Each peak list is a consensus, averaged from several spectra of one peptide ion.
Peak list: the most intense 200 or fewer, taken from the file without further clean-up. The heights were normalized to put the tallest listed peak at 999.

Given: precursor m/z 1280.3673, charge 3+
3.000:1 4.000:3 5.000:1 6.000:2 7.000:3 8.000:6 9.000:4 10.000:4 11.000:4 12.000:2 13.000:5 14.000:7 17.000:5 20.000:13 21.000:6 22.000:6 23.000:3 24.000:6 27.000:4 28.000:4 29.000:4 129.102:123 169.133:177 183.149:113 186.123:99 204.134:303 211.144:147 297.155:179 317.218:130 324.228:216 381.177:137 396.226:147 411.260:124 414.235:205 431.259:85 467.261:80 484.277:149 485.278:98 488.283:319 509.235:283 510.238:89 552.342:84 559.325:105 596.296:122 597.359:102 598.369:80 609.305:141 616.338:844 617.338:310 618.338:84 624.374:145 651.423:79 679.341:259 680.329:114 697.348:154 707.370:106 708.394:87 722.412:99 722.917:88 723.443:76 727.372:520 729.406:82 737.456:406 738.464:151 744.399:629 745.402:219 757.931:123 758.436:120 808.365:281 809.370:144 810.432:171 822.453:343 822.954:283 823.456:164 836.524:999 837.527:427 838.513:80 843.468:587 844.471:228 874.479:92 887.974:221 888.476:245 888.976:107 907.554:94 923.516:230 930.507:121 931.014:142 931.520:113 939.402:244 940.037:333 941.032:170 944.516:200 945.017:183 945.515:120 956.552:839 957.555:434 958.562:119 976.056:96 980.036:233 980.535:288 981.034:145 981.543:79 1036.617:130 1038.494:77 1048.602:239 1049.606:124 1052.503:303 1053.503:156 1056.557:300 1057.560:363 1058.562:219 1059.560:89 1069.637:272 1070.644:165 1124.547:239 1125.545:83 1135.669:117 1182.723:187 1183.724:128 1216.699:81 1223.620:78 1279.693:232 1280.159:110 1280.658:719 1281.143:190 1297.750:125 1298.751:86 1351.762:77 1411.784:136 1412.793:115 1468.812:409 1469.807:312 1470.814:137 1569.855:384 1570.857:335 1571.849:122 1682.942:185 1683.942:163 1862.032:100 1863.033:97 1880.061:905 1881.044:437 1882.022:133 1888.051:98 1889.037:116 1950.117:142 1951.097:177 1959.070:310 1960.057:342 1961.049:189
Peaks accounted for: 129.102 is y1-H2O, 183.149 is internal-PI-CO, 186.123 is b2, 204.134 is y2, 211.144 is internal-PI, 317.218 is y3, 324.228 is internal-PIL, 381.177 is internal-PDPA, 396.226 is b4-H2O, 411.260 is internal-PVLT, 414.235 is b4, 431.259 is y4, 488.283 is y5, 559.325 is y6, 616.338 is y7, 617.338 is y7 M+1, 618.338 is y7 M+2, 624.374 is b6, 727.372 is y8-NH3, 737.456 is b7, 738.464 is b7 M+1, 744.399 is y8, 745.402 is y8 M+1, 836.524 is b8, 837.527 is b8 M+1, 843.468 is y9, 844.471 is y9 M+1, 956.552 is y10, 957.555 is y10 M+1, 958.562 is y10 M+2, 976.056 is y20++, 1048.602 is b10, 1049.606 is b10 M+1, 1069.637 is y11, 1070.644 is y11 M+1, 1182.723 is y12, 1183.724 is y12 M+1, 1216.699 is b12, 1297.750 is y13, 1298.751 is y13 M+1, 1862.032 is y19-H2O, 1863.033 is y19-H2O M+1, 1880.061 is y19, 1881.044 is y19 M+1, 1882.022 is y19 M+2, 1951.097 is y20
Interpretation: GKIDPILVPDPAQ(deam)VAEMLAPVLTGN(deam)DLILVQGAGNIGK
Reliability: very strong
PTMs: deamidation on Q13 and deamidation on N25
Chemical formula: C172H288N42O54S
Calculated mass: 3838.0802 Da
Order taken from the database: G1-K2, I3-D4, P5-I6, P9-D10, P11-A12, Q13-L18, P20-N25, G37-K38

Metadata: Organism of origin: Escherichia coli. The peptide ions were fragmented by HCD.